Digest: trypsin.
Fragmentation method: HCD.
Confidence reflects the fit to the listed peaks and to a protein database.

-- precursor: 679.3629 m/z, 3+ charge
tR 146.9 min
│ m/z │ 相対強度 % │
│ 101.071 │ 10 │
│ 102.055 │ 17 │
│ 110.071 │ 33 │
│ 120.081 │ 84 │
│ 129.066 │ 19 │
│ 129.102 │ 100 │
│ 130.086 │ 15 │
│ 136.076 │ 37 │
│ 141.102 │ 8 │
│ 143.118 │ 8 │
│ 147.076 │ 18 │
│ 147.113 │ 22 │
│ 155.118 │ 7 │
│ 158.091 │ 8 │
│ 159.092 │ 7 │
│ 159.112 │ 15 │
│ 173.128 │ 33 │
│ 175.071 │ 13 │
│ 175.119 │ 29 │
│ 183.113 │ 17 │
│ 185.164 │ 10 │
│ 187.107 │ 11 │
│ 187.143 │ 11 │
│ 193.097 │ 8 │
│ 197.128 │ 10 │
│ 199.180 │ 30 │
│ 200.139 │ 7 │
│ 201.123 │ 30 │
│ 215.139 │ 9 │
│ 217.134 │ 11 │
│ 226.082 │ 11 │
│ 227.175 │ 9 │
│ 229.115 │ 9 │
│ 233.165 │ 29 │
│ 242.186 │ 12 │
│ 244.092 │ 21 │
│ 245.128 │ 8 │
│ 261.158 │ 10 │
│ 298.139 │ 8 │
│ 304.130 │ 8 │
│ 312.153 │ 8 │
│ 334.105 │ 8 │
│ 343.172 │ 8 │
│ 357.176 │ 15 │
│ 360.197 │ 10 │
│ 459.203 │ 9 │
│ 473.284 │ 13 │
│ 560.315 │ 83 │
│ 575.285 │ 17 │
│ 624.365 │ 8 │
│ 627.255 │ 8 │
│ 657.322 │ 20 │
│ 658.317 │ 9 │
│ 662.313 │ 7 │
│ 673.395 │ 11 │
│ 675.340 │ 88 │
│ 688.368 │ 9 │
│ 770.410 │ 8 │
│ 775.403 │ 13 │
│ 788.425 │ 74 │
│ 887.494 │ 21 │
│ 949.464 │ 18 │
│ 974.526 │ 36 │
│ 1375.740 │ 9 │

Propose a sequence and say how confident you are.
SSSILKGM(+15.99)ELSVLDSLNAR, 99%

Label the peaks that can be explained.
* 675.34 = y6+
* 560.32 = y5+
* 788.43 = y7+
* 974.53 = y9+
* 173.13 = SI-CO internal
* 201.12 = SI internal
* 199.18 = IL-CO internal
* 175.12 = y1+
* 887.49 = y8+
* 244.09 = b3-H2O+
* 949.46 = b9+
* 147.08 = a2+
* 102.06 = immonium E
* 183.11 = SI-H2O internal
* 357.18 = b4-H2O+
* 159.11 = SV-CO internal
* 175.07 = b2+
* 473.28 = y4+
* 242.19 = LK internal
* 187.11 = SV internal
* 360.20 = y3+
* 227.18 = IL internal
* 658.32 = y6-NH3+
* 770.41 = y7-H2O+
* 158.09 = y1-NH3+
* 334.11 = GM(+15.99)E internal
* 343.17 = y3-NH3+

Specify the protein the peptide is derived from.
AP-3 complex subunit delta-1 (AP3D1, O14617), residues 957 to 975.

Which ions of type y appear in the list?
y1, y3, y4, y5, y6, y7, y8 and y9.

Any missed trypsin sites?
1 left uncut: after K6.